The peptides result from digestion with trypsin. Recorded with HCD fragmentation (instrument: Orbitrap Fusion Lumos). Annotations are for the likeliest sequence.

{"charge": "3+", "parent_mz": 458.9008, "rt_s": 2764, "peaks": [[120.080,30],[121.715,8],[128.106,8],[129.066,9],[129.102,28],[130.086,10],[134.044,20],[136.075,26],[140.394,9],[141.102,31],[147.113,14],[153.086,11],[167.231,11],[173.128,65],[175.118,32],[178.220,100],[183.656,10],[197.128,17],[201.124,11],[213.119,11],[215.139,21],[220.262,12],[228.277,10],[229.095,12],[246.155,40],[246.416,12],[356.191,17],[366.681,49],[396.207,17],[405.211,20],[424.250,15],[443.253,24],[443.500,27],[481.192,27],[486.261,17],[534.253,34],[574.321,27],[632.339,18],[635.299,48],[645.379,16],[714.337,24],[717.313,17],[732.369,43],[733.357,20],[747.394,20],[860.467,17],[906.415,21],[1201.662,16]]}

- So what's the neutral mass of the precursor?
  By the relation M = (m/z − 1.00728) × 3, M is 1373.681 Da.

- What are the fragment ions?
  175.118  y1 +R
405.211  y3 +TE
534.253  y4 +E
635.299  y5 +T
366.681  y6^2 +P
906.415  y8 +SS
356.191  b2 +[+42.0106]-AK[+114.0429]
714.337  y6-H2O

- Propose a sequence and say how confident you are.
  [+42.0106]-AK[+114.0429]ISSPTETER
Match confidence: 99%